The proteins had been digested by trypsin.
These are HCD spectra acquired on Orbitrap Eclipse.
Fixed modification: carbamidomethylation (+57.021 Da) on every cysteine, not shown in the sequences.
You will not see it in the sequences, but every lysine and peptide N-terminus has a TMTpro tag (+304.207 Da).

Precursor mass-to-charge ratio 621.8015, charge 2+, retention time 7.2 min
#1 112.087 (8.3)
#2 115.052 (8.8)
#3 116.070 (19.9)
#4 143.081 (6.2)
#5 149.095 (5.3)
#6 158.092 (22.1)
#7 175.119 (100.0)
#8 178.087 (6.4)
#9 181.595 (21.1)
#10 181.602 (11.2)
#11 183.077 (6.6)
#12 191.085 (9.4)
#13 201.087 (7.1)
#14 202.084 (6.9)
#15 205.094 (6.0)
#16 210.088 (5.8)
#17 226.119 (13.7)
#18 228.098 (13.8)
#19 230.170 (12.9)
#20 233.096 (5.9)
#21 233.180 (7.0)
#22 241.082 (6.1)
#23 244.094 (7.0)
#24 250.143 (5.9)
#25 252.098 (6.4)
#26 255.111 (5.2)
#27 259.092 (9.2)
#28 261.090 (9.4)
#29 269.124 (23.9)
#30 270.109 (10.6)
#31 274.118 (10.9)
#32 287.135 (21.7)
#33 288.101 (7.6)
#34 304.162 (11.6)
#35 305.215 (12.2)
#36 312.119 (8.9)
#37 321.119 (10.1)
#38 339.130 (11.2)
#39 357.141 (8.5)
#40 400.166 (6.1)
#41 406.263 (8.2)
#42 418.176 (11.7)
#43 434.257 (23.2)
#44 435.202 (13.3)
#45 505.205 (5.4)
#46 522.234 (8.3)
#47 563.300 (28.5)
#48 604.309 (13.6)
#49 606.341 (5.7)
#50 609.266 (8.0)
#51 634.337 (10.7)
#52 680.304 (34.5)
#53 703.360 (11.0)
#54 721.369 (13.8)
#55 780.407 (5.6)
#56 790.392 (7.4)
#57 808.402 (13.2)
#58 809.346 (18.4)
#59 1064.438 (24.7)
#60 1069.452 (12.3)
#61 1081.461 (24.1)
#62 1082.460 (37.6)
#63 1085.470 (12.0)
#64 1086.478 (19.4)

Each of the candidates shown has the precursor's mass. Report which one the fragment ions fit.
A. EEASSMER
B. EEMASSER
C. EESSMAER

EEASSMER, labeled A.

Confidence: 99%
Peak identities: immonium R-NH3 = 112.087, y1-NH3 = 158.092, y1 = 175.119, int(EA-H2O) = 183.077, int(EA) = 201.087, int(ME-CO) = 233.096, int(ME) = 261.090, y2-NH3 = 287.135, y2 = 304.162, cleaved tag = 305.215, a1 = 406.263, y3-NH3 = 418.176, b1 = 434.257, y3 = 435.202, y4-NH3 = 505.205, y4 = 522.234, b2 = 563.300, a3 = 606.341, y5 = 609.266, b3 = 634.337, y6 = 680.304, b4-H2O = 703.360, b4 = 721.369, a5 = 780.407, b5-H2O = 790.392, b5 = 808.402, y7 = 809.346